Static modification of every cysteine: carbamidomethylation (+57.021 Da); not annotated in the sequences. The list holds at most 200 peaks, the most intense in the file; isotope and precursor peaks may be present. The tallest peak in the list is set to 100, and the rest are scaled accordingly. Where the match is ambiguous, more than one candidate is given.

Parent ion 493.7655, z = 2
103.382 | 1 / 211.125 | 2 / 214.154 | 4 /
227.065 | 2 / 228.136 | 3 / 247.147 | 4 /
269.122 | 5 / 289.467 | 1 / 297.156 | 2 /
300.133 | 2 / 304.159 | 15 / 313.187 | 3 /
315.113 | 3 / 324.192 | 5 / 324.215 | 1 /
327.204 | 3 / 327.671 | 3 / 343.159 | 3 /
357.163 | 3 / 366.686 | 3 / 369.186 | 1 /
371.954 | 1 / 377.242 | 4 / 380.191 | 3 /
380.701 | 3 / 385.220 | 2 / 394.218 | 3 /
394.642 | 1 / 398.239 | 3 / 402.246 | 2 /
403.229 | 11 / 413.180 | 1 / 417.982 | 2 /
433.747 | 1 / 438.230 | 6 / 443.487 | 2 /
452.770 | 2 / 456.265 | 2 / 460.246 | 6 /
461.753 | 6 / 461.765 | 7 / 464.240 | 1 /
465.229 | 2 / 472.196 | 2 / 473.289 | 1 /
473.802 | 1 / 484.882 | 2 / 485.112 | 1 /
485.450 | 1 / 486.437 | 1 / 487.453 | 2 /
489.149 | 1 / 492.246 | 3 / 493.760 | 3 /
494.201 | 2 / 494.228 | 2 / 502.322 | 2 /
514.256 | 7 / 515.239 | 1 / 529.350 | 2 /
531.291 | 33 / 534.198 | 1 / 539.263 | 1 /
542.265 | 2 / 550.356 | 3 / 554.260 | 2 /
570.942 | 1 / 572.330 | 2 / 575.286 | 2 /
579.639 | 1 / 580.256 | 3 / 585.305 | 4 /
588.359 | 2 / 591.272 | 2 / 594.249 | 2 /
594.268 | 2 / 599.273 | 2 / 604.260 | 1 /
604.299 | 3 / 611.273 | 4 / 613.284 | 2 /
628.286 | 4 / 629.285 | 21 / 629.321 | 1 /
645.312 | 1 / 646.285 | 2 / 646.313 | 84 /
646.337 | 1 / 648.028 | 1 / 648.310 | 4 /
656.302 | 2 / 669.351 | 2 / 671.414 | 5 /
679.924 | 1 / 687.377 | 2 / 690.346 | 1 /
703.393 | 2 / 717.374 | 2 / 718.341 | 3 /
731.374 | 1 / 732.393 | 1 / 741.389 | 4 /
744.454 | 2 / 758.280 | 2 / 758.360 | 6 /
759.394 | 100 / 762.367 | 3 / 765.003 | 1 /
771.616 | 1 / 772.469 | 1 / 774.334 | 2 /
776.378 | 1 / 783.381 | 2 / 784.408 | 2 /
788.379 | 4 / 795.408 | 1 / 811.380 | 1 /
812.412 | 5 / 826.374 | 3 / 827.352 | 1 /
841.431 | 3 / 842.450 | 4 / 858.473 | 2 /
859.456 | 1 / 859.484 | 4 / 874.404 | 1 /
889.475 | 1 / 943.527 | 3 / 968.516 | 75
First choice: QVIDQVER, very high, 99%
Chemical formula: C41H71N13O15; Error: -2.8 ppm; Explained intensity: 49%; Bond coverage: 7 of 7; Protein match: Cobyrinic acid ac-diamide synthase (Amuc_0079, B2ULD5); Position in protein: 196-203; Observed mass: 985.516 Da
Interpreted peaks: y6 at 759.394, y5 at 646.313, y4 at 531.291, y5-NH3 at 629.285, y2 at 304.159, y3 at 403.229, y4-NH3 at 514.256, b4-H2O at 438.230, b3-NH3 at 324.192, b7 at 812.412, y6-H2O at 741.389, y7-NH3 at 841.431, internal DQV at 343.159, b2 at 228.136, y7 at 858.473, y3-H2O at 385.220

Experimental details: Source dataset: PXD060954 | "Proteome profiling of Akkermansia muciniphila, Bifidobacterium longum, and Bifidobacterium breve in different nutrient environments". The sample under study is from Akkermansia muciniphila ATCC BAA-835. The sample: strain: ATCC BAA-835; treatment: monoculture; medium: BHI base medium; material: cell pellet; time: 24 h. enzyme=trypsin. What were the spectra measured on? timsTOF Pro.